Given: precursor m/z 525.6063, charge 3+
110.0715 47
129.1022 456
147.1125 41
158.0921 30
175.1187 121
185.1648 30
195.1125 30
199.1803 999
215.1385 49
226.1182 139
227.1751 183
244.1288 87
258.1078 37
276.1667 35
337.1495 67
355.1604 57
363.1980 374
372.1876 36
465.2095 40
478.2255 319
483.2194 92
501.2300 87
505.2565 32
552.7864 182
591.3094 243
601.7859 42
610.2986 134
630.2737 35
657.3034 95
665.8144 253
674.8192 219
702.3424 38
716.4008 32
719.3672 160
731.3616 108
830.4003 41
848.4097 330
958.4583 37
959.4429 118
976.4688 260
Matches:
* LIEDKQEQLDSTR (confident)
Elemental formula: C65H111N19O26 | Theoretical neutral mass: 1573.7948 Da | Matched intensity: 78% | Bond coverage: 12 of 12 | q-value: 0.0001 | From protein: Formate acetyltransferase (pflB, C7G8N9) | Position in protein: 207-219 | Organism: Roseburia intestinalis | Measured neutral mass: 1573.797 Da | Residues the ladder does not order: none
Peak assignments: y1-NH3 158.09; y1 175.12; a2 199.18; b2 227.18; DK internal 244.13; QE internal 258.11; y2 276.17; y3 363.20; DKQ internal 372.19; y4 478.23; EDKQ internal 501.23; y9²⁺ 552.79; y5 591.31; y10-NH3²⁺ 601.79; y10²⁺ 610.30; y11-H2O²⁺ 665.81; y11²⁺ 674.82; y6-NH3 702.34; y6 719.37; y12²⁺ 731.36; y7-H2O 830.40; y7 848.41; y8-H2O 958.46; y8-NH3 959.44; y8 976.47

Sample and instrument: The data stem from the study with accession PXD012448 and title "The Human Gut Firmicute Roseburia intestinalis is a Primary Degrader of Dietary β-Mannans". Taxonomy: Roseburia intestinalis L1-82. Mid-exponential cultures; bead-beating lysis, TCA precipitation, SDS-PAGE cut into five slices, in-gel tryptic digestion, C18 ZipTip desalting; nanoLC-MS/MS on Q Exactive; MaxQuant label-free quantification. The protease used was trypsin. The peptide ions were fragmented by HCD; the mass spectrometer was Q Exactive.